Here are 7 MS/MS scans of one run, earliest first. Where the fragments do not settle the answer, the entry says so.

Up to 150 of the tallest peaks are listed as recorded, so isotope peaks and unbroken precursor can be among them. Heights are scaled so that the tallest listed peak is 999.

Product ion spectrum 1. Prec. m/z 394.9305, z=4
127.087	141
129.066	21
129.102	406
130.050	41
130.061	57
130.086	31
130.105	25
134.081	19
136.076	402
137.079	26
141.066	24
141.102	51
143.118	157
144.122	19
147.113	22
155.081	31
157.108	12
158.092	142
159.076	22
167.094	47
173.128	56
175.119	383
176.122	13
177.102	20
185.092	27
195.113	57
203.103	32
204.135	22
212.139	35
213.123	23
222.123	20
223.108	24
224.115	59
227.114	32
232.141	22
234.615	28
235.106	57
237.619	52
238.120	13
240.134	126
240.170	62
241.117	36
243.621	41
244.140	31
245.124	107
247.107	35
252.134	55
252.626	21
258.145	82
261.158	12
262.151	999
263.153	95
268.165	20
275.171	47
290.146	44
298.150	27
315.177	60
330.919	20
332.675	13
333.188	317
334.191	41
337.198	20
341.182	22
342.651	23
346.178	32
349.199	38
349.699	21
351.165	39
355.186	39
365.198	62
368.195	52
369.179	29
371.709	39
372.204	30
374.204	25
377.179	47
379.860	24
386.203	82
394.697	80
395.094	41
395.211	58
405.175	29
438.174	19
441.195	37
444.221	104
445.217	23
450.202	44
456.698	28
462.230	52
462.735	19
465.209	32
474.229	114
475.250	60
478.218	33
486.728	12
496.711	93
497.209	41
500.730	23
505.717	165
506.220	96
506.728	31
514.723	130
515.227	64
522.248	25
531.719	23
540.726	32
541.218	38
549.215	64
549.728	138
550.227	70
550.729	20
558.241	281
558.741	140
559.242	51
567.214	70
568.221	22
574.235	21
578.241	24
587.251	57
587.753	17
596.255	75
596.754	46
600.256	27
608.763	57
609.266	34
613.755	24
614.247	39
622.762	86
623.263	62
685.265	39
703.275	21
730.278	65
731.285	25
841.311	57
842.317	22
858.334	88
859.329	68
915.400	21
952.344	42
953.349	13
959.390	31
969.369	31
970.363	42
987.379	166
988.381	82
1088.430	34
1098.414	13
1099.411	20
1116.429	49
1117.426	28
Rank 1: no reliable match

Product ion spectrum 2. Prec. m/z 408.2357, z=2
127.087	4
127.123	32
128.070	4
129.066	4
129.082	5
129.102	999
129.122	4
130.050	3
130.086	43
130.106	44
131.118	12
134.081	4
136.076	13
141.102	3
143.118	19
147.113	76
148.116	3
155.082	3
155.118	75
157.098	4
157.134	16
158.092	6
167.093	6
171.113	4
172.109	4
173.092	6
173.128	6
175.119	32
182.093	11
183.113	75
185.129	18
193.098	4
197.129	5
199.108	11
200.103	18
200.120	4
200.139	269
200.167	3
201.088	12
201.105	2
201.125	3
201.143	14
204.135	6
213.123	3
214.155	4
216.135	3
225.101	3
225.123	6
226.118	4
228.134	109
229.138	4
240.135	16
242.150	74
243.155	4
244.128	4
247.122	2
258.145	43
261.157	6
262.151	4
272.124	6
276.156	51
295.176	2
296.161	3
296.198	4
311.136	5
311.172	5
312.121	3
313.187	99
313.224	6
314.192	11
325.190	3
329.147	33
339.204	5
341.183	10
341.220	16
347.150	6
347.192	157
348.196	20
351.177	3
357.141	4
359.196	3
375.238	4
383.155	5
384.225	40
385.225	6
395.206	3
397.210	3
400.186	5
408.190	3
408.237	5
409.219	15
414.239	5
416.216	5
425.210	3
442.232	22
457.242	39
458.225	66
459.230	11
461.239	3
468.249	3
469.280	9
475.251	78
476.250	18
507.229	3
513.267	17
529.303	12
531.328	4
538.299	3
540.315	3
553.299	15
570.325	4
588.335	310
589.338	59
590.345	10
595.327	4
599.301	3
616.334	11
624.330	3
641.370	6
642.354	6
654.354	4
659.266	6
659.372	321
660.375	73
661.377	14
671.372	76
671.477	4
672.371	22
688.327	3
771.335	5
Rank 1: [Carbamidomethyl]-VALQAEK
Reliability: 85%
Formula: C35H62N10O12
Order not fixed by the main ion series: none
Fragment annotation: a1 = 129.102 | y6 = 659.372 | y5 = 588.335 | a2 = 200.139 | y3 = 347.192 | b2 = 228.134 | int ALQ = 313.187 | y4 = 475.251 | y1 = 147.113 | int LQ = 242.150 | y6 isotope = 660.375 | y4-NH3 = 458.225 | y5 isotope = 589.338 | y2 = 276.156 | y1-NH3 = 130.086 | y2-H2O = 258.145 | int ALQA = 384.225 | y4-H2O = 457.242 | int QAE = 329.147 | int LQAE = 442.232 | y3 isotope = 348.196 | y4 isotope = 476.250 | int AL = 185.129 | int QA = 200.103 | b3 = 341.220 | int AL-CO = 157.134 | y6 2nd isotope = 661.377 | int AE = 201.088 | int ALQ isotope = 314.192 | y4-NH3 isotope = 459.230 | y5 2nd isotope = 590.345 | b4 = 469.280 | int AE-CO = 173.092 | int ALQA isotope = 385.225 | a3 = 313.224 | int QAE-H2O = 311.136 | p++ = 408.237 | b1 = 157.098 | int LQ isotope = 243.155 | b2 isotope = 229.138 | int QA-CO = 172.109 | y5-H2O = 570.325 | int LQ-CO = 214.155 | y1 isotope = 148.116 | b5 = 540.315

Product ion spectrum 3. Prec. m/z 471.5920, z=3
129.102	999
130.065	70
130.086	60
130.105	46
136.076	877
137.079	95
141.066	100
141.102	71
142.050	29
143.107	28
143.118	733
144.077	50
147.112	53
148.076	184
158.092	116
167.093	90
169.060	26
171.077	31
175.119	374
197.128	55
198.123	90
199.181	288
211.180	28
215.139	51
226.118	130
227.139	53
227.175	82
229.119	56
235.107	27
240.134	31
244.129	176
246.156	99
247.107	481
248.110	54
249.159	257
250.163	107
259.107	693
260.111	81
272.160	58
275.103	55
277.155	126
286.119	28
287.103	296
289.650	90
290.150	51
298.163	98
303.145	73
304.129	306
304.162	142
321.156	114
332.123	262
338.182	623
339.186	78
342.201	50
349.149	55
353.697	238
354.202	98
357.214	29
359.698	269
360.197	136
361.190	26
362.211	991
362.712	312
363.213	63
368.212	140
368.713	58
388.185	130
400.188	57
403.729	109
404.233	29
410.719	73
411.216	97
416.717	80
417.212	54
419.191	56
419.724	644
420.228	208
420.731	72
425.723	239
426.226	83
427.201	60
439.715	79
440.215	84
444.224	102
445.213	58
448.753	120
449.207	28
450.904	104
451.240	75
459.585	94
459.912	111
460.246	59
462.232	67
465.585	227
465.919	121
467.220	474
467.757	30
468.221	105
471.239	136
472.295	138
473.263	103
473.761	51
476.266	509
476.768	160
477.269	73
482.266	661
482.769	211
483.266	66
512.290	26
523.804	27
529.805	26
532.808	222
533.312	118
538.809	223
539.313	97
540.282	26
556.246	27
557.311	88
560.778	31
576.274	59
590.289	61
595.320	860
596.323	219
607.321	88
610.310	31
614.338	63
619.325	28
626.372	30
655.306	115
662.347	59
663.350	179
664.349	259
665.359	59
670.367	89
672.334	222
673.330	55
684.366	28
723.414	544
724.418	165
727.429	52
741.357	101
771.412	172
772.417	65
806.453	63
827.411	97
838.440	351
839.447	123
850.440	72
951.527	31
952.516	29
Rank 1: [Carbamidomethyl]-QYLLDKKEYR
Reliability: 70%
Fragment annotation: y5++ = 362.211 | Imm-Y = 136.076 | y4 = 595.320 | y6++ = 419.724 | y2 = 338.182 | y5 = 723.414 | y7++ = 476.266 | y3 = 467.220 | y1 = 175.119 | y6 = 838.440 | y5++ isotope = 362.712 | int LL-CO = 199.181 | b2-NH3 = 332.123 | int YL-CO = 249.159 | y5-NH3++ = 353.697 | p-H2O+++ = 465.585 | y8++ = 532.808 | b5-H2O = 672.334 | y4 isotope = 596.323 | y6++ isotope = 420.228 | int DK = 244.129 | y5 isotope = 724.418 | y7++ isotope = 476.768 | int YL = 277.155 | y6 isotope = 839.447 | p-H2O+++ isotope = 465.919 | y8++ isotope = 533.312 | a1 = 158.092 | a2 = 321.156 | int YL-CO isotope = 250.163 | y3 isotope = 468.221 | b3-H2O = 444.224 | y5-NH3++ isotope = 354.202 | y4++ = 298.163 | y6-NH3++ = 411.216 | Imm-Y isotope = 137.079 | y4-NH3++ = 289.650 | b4-H2O = 557.311 | int LL = 227.175 | y2 isotope = 339.186 | y7++ 2nd isotope = 477.269 | y6-H2O++ = 410.719 | y6++ 2nd isotope = 420.731 | b3 = 462.232 | y9++ = 614.338 | y5++ 2nd isotope = 363.213 | b3-NH3 = 445.213 | int LD = 229.119 | b2 = 349.149 | y4-NH3++ isotope = 290.150 | int LLD = 342.201 | y7 = 951.527 | y7-NH3++ = 467.757 | int LDK = 357.214 | y8-H2O++ = 523.804

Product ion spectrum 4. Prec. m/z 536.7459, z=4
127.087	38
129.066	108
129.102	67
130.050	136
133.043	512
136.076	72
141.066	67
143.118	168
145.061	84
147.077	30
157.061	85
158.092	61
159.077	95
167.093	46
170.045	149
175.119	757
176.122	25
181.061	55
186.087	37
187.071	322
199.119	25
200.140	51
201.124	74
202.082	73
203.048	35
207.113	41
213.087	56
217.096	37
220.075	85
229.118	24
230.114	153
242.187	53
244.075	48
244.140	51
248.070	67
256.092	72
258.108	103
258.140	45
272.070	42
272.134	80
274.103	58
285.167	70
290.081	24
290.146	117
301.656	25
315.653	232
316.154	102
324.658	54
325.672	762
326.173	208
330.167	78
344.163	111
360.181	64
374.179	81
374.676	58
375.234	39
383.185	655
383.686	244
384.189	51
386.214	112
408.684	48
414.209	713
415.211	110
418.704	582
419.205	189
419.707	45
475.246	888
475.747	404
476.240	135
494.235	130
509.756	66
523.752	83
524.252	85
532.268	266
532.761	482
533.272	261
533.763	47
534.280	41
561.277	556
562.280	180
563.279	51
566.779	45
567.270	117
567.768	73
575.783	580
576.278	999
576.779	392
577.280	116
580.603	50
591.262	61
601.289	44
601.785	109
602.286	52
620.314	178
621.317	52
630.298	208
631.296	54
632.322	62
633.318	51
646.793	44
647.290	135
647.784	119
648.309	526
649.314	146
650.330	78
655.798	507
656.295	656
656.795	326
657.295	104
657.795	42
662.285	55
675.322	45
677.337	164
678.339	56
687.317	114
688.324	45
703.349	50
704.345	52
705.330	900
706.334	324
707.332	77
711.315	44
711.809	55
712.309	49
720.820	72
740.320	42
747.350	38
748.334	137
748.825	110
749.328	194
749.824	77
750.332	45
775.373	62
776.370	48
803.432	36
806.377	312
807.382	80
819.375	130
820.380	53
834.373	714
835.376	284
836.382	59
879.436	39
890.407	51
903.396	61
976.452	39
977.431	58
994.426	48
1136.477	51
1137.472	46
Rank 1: [Carbamidomethyl]-RAEFSGEC[Carbamidomethyl]SNLADRGFDR
Reliability: 75%
Fragment annotation: b6 = 705.330 | y8++ = 475.246 | y5++ = 325.672 | y1 = 175.119 | b7 = 834.373 | b3 = 414.209 | y11++ isotope = 656.295 | y6++ = 383.185 | y7++ = 418.704 | y10++ = 575.783 | b4 = 561.277 | b5 = 648.309 | Imm-C(cam) = 133.043 | y11++ = 655.798 | y8++ isotope = 475.747 | y11++ 2nd isotope = 656.795 | b6 isotope = 706.334 | int GE = 187.071 | a7 = 806.377 | b7 isotope = 835.376 | y9++ = 532.268 | y6++ isotope = 383.686 | b5-H2O++ = 315.653 | y5++ isotope = 326.173 | b5-H2O = 630.298 | y13++ isotope = 749.328 | y3-H2O = 419.205 | b4 isotope = 562.280 | a5 = 620.314 | a6 = 677.337 | b5 isotope = 649.314 | y6-NH3 = 748.334 | y11-NH3++ = 647.290 | y7-NH3 = 819.375 | y4 = 494.235 | y2 = 290.146 | y10-NH3++ = 567.270 | b6-H2O = 687.317 | a3 = 386.214 | b6-H2O++ = 344.163 | b3 isotope = 415.211 | y13++ = 748.825 | y11++ 3rd isotope = 657.295 | b5-H2O++ isotope = 316.154 | int GE-CO = 159.077 | y9-NH3++ isotope = 524.252 | int C[Carbamidomethyl]S-CO = 220.075 | int SG = 145.061 | y9-NH3++ = 523.752 | y6-H2O++ = 374.179 | y2-H2O = 272.134 | a7 isotope = 807.382 | y5 = 650.330 | b6 2nd isotope = 707.332 | y13++ 2nd isotope = 749.824 | int SN = 202.082 | y10-NH3++ isotope = 567.768 | int SGE-H2O = 256.092 | b2 = 285.167 | int C[Carbamidomethyl]S = 248.070 | y5-H2O = 632.322 | y1-NH3 = 158.092 | b7 2nd isotope = 836.382 | int SGE = 274.103 | y6-NH3++ = 374.676 | a6 isotope = 678.339 | y12-NH3++ = 711.809 | b5-H2O isotope = 631.296 | b5++ = 324.658 | y7-NH3 isotope = 820.380 | a5 isotope = 621.317 | b4 2nd isotope = 563.279 | y6++ 2nd isotope = 384.189 | y12-NH3++ isotope = 712.309 | b7-H2O++ = 408.684 | b6-H2O isotope = 688.324 | y10-H2O++ = 566.779 | y13++ 3rd isotope = 750.332 | y11-H2O++ = 646.793 | y12-H2O++ = 711.315 | int EC[Carbamidomethyl]-H2O = 272.070 | y13-NH3++ = 740.320 | y6-H2O = 747.350 | y1 isotope = 176.122 | int EC[Carbamidomethyl] = 290.081

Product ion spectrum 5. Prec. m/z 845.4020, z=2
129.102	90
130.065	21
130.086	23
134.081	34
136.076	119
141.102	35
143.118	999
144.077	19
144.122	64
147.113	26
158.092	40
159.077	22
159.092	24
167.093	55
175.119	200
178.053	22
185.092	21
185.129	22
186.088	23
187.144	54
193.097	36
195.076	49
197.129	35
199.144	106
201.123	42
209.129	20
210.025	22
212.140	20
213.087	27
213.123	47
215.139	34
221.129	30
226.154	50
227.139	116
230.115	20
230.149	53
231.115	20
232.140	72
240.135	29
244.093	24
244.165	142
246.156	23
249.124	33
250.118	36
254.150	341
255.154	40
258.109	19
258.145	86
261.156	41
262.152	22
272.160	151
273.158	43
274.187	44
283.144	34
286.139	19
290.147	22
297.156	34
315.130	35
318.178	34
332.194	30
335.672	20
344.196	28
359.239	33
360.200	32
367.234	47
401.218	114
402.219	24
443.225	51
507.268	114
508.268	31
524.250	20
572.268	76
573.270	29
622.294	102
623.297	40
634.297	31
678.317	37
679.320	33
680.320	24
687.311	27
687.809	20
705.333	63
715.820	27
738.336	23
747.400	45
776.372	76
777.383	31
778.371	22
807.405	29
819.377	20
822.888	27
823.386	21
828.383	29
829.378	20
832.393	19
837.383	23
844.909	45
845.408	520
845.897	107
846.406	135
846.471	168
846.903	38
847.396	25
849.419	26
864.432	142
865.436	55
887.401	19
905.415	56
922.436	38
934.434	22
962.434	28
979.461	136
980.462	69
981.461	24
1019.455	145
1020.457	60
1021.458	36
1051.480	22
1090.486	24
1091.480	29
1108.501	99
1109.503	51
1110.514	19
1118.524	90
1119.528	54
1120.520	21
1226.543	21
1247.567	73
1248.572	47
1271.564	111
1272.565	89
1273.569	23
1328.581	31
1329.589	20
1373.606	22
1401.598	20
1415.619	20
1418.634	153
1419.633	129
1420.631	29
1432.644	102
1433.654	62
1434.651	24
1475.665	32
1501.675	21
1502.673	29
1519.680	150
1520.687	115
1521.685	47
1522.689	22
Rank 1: [Carbamidomethyl]-ISGQEVNEAAC[Carbamidomethyl]DIAR
Reliability: 75%
Fragment annotation: a1 = 143.118 | y1 = 175.119 | y14 = 1519.680 | y9 = 1019.455 | y14 isotope = 1520.687 | y13 = 1432.644 | y10 = 1118.524 | b2 = 258.145 | b5 = 572.268 | y7 = 776.372 | y11 = 1247.567 | a1 isotope = 144.122 | y6 = 705.333 | y13 isotope = 1433.654 | y9 isotope = 1020.457 | y8 = 905.415 | y10 isotope = 1119.528 | a2 = 230.149 | b4 = 443.225 | y11 isotope = 1248.572 | y14 2nd isotope = 1521.685 | y1-NH3 = 158.092 | y9 2nd isotope = 1021.458 | int GQE = 315.130 | b3-H2O = 297.156 | y3 = 359.239 | y5 = 634.297 | b2-H2O = 240.135 | b5 isotope = 573.270 | y14-H2O isotope = 1502.673 | y13 2nd isotope = 1434.651 | y2 = 246.156 | y14 3rd isotope = 1522.689 | y14-H2O = 1501.675 | y13-NH3 = 1415.619 | y8-H2O = 887.401

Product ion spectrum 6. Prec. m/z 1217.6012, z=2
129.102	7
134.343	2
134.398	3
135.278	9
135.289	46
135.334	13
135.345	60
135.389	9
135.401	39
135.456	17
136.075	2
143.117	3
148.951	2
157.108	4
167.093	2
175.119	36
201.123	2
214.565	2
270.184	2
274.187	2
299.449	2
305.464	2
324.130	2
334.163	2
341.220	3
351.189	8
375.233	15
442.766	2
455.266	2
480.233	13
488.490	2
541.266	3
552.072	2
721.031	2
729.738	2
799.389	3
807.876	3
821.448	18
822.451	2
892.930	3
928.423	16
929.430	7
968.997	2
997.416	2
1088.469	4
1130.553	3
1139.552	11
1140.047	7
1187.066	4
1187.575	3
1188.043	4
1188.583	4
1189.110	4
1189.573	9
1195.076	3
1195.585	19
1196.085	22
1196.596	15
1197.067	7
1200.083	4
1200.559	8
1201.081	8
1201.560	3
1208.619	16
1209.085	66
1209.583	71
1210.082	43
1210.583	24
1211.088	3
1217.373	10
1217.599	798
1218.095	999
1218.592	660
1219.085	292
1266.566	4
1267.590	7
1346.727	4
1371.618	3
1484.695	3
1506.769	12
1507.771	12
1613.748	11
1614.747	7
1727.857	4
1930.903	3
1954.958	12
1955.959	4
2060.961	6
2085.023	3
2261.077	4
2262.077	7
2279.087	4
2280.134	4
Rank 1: RH[Carbamidomethyl]EFTAEC[Carbamidomethyl]PSVLELGFETVR
Reliability: 65%
Could also be: [Carbamidomethyl]-RHEFTAEC[Carbamidomethyl]PSVLELGFETVR (confidence 10%)
Fragment annotation (first sequence): p++ isotope = 1218.095 | p++ = 1217.599 | p++ 2nd isotope = 1218.592 | p++ 3rd isotope = 1219.085 | p-NH3++ isotope = 1209.583 | p-NH3++ = 1209.085 | p-NH3++ 2nd isotope = 1210.082 | y1 = 175.119 | p-NH3++ 3rd isotope = 1210.583 | y7 = 821.448 | b7 = 928.423 | y3 = 375.233 | b3 = 480.233 | y13 isotope = 1507.771 | y17 = 1954.958 | y13 = 1506.769 | y19++ = 1139.552 | b13 = 1613.748 | b2 = 351.189 | y19++ isotope = 1140.047 | b7 isotope = 929.430 | y19-NH3 isotope = 2262.077 | b13 isotope = 1614.747 | y17 isotope = 1955.959 | y19-NH3 = 2261.077 | y1-H2O = 157.108 | y12 = 1346.727 | b8 = 1088.469 | b6 = 799.389 | b16 = 1930.903 | b11 = 1371.618 | b19++ = 1130.553 | b12 = 1484.695 | b2-NH3 = 334.163 | y17-H2O++ = 968.997 | y7 isotope = 822.451 | y2 = 274.187

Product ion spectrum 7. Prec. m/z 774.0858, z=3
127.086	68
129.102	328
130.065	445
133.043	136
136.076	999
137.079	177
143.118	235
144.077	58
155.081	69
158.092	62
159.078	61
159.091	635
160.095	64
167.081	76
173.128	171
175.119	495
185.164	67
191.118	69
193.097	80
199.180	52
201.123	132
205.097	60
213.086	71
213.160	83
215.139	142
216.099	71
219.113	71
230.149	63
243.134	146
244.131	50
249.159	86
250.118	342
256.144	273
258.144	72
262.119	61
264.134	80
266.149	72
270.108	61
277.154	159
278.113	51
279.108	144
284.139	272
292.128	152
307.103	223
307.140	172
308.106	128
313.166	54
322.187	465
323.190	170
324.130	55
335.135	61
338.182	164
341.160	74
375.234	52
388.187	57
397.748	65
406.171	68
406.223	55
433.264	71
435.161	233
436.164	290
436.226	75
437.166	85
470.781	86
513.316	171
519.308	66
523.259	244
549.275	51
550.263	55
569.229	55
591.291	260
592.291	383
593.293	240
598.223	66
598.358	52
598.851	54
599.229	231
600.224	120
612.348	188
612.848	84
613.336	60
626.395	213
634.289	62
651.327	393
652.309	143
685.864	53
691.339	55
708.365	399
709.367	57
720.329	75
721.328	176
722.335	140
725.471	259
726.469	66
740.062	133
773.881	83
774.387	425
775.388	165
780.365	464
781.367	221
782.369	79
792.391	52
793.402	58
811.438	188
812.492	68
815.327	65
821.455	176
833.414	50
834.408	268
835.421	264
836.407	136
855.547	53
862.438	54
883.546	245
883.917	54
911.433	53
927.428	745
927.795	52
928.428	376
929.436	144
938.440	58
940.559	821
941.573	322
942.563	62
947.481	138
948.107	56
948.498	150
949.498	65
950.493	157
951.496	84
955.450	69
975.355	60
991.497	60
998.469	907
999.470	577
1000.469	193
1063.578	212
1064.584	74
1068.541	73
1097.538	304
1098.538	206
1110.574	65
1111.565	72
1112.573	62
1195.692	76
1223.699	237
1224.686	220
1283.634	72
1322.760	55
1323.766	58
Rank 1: [Carbamidomethyl]-VRSIIVSAGPWVAFEQSNFR
Reliability: 40%
Fragment annotation: y8 = 998.469 | b9 = 940.559 | y7 = 927.428 | Imm-W = 159.091 | y8 isotope = 999.470 | y1 = 175.119 | y2 = 322.187 | y6 = 780.365 | y5 = 651.327 | y7 isotope = 928.428 | a1 = 129.102 | y9 = 1097.538 | int PW-CO = 256.144 | int PW = 284.139 | b6 = 725.471 | b8 = 883.546 | y4 = 523.259 | b11 = 1223.699 | y6 isotope = 781.367 | b5 = 626.395 | y9 isotope = 1098.538 | y8 2nd isotope = 1000.469 | b11++ = 612.348 | b4 = 513.316 | int SI-CO = 173.128 | y2 isotope = 323.190 | y7 2nd isotope = 929.436 | int SI = 201.123 | b9++ = 470.781 | b11++ isotope = 612.848 | int IV = 213.160 | y6 2nd isotope = 782.369 | a11 = 1195.692 | y3 = 436.226 | int GPW = 341.160 | int VSA = 258.144 | y10 = 1283.634 | int QS = 216.099 | int AF = 219.113 | b8-H2O++ = 433.264 | int GP = 155.081 | int AF-CO = 191.118 | b7 = 812.492 | int GP-CO = 127.086 | int IV-CO = 185.164 | b10++ = 519.308 | b6 isotope = 726.469 | b7-H2O++ = 397.748 | Imm-W isotope = 160.095 | y5-NH3 = 634.289 | y1-NH3 = 158.092 | int SA = 159.078 | int NF = 262.119 | b18-NH3++ = 991.497 | b12 isotope = 1323.766 | b12 = 1322.760 | a8 = 855.547 | y9++ = 549.275

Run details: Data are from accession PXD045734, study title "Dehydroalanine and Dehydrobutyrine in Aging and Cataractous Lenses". Source species: Homo sapiens. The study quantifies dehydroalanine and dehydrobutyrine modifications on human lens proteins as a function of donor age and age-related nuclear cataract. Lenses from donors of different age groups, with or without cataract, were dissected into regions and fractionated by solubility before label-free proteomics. Experimental condition: material: lens fiber cells; extract: urea-insoluble fraction; lens region: inner nucleus. Peptides were generated by digestion with trypsin. The spectra come from Q Exactive, and fragmentation was by HCD.